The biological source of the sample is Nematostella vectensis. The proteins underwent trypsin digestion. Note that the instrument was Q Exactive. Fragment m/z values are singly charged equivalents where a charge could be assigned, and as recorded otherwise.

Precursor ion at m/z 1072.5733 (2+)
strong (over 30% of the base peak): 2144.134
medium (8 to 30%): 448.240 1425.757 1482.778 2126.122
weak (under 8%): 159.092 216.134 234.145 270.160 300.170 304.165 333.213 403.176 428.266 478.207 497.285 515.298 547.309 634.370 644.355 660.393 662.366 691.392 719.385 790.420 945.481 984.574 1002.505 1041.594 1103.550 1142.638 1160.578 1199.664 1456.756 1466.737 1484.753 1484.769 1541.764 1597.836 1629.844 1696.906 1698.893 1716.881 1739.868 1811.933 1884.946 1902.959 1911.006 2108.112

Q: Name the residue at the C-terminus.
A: It is lysine (K).

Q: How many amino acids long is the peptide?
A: 20 amino acid residues.

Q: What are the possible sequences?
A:
1. KIWSFGPEGTGPNLLVDVSK (confidence 99%)

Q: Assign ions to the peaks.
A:
y2	234.145
y3	333.213
y4	448.240
y5	547.309
y6	660.393
y9	984.574
y10	1041.594
y11	1142.638
y12	1199.664
y14	1425.757
y15	1482.778
y16	1629.844
y17	1716.881
y18	1902.959
b3	428.266
b4	515.298
b5	662.366
b6	719.385
b8	945.481
b9	1002.505
b10	1103.550
b11	1160.578
b14	1484.753
b15	1597.836
b16	1696.906
b17	1811.933
b18	1911.006
y2-H2O	216.134
y18-H2O	1884.946
b4-H2O	497.285
b5-H2O	644.355
b14-H2O	1466.737
b15-H2O 2+	790.420
a5	634.370
a6	691.392
a14	1456.756
precursor	2144.134
internal IW	300.170
internal WSFG	478.207
W immonium	159.092

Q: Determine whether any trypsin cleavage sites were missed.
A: Missed cleavage count: 1; located after K1.

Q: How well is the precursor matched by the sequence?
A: m/z calculated: 1072.5730. Resulting error: +0.3 ppm.

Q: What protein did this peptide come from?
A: Tr-type G domain-containing protein (NEMVEDRAFT_v1g162182, A7RSB9), residues 621 to 640; it is shared, with other genes numbering 1.

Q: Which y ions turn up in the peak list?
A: y2, y3, y4, y5, y6, y9, y10, y11, y12, y14, y15, y16, y17 and y18.